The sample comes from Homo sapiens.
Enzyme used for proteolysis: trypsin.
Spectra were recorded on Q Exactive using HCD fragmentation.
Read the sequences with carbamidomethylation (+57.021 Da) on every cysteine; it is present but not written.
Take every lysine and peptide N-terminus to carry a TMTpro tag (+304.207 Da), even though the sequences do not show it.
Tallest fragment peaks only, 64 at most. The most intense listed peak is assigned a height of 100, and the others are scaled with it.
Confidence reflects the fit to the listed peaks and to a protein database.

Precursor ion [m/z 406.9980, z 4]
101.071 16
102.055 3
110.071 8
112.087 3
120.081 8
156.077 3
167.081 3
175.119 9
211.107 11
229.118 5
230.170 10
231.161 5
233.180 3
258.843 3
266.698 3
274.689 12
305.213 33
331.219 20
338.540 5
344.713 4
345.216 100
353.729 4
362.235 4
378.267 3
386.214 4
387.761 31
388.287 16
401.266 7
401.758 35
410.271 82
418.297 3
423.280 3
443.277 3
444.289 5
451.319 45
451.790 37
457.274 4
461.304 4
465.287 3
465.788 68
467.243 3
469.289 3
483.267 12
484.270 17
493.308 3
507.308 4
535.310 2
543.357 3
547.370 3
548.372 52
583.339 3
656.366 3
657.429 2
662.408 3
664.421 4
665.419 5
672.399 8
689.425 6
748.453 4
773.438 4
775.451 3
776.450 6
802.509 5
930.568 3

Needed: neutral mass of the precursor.
1623.963 Da, calculated as (m/z − 1.00728) × 4.

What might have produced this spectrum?
RVEIQM[+15.9949]PK
Match confidence: 0.99

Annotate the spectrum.
451.319 (y1+), 548.372 (y2+), 274.689 (y2++), 231.161 (b1++), 689.425 (b3+), 345.216 (b3++), 802.509 (b4+), 401.758 (b4++), 930.568 (b5+), 465.788 (b5++), 543.357 (b2-NH3+), 672.399 (b3-NH3+), 457.274 (b5-NH3++), 211.107 (int. VE-H2O), 229.118 (int. VE), 101.071 (Imm-Q), 102.055 (Imm-E), 112.087 (Imm-R-NH3), 305.213 (tag ion)

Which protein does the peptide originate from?
Septin-9 (SEPTIN9, Q9UHD8), residues 187 to 194.